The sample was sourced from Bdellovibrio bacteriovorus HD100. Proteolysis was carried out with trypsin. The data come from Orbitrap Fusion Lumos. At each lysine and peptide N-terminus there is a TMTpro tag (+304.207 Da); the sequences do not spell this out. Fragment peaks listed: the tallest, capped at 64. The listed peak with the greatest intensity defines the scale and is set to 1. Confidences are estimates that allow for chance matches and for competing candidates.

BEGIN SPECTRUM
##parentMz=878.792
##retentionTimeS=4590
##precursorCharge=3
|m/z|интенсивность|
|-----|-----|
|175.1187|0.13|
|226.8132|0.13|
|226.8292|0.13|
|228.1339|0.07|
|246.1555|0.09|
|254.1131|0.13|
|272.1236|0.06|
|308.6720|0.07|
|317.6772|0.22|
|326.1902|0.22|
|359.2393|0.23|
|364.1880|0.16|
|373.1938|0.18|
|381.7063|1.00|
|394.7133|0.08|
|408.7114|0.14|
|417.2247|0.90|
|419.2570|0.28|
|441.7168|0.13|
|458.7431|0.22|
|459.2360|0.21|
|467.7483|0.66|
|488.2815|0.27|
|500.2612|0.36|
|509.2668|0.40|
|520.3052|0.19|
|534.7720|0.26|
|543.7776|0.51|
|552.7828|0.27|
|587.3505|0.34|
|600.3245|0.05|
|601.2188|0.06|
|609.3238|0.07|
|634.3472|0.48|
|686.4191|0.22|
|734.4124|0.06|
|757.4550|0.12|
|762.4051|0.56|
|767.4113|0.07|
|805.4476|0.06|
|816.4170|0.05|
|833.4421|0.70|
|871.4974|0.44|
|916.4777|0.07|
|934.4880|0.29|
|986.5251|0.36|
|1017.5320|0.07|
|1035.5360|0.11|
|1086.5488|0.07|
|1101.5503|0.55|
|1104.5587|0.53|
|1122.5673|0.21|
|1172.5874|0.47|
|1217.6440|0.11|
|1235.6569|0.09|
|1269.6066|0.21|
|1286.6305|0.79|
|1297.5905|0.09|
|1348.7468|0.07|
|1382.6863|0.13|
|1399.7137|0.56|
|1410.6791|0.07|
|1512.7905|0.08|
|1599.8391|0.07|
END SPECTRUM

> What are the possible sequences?
1. NTNQATTSILNADDNAVVELAR (99%)

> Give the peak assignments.
- y12, 1286.6305
- b5, 833.4421
- y13, 1399.7137
- b4, 762.4051
- y10, 1101.5503
- b8-H2O, 1104.5587
- b3, 634.3472
- y11, 1172.5874
- y8, 871.4974
- y9, 986.5251
- y5, 587.3505
- b6, 934.4880
- b1, 419.2570
- y4, 488.2815
- y3, 359.2393
- y6, 686.4191
- b8, 1122.5673
- y12-NH3, 1269.6066
- b2, 520.3052
- y1, 175.1187
- y13-NH3, 1382.6863
- y7, 757.4550
- b7, 1035.5360
- b9-H2O, 1217.6440
- b9, 1235.6569
- y2, 246.1555
- y14, 1512.7905
- b6-H2O, 916.4777
- b7-H2O, 1017.5320
- y15, 1599.8391
- b10, 1348.7468
- LN internal, 228.1339
- a5, 805.4476
- a4, 734.4124
- b5-NH3, 816.4170

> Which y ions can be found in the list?
y1, y2, y3, y4, y5, y6, y7, y8, y9, y10, y11, y12, y13, y14 and y15.

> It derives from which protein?
UDP-N-acetylmuramoylalanine--D-glutamate ligase (murD, Q6MIF8), residues 214 to 235.

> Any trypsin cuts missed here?
Missed cleavages: none.

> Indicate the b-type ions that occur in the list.
b1, b2, b3, b4, b5, b6, b7, b8, b9 and b10.